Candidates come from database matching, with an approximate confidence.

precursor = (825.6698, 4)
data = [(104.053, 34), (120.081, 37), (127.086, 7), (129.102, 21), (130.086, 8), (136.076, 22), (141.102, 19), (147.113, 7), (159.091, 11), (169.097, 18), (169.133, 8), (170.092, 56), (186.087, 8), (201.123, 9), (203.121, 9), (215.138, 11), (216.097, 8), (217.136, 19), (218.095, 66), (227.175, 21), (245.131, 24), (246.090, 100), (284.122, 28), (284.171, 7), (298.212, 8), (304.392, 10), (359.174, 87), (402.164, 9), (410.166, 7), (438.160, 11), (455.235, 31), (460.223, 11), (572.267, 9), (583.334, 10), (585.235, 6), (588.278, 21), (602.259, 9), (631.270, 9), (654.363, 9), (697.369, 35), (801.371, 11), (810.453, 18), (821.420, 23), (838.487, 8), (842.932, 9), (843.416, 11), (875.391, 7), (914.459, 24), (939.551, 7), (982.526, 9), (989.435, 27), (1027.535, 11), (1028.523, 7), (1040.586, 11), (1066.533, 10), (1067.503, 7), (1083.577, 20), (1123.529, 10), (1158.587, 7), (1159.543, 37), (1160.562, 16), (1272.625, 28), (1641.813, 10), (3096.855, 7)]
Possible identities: unknown

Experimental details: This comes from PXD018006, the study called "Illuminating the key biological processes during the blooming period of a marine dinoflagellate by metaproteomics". The sample comes from Prorocentrum donghaiense. Experimental condition: material: cells (field phytoplankton); setting: coastal sea, dinoflagellate bloom area; extract: tryptic peptides, high-pH reversed-phase fraction. Peptides were generated by digestion with trypsin. Tandem mass spectra were obtained on Q Exactive HF by means of HCD fragmentation.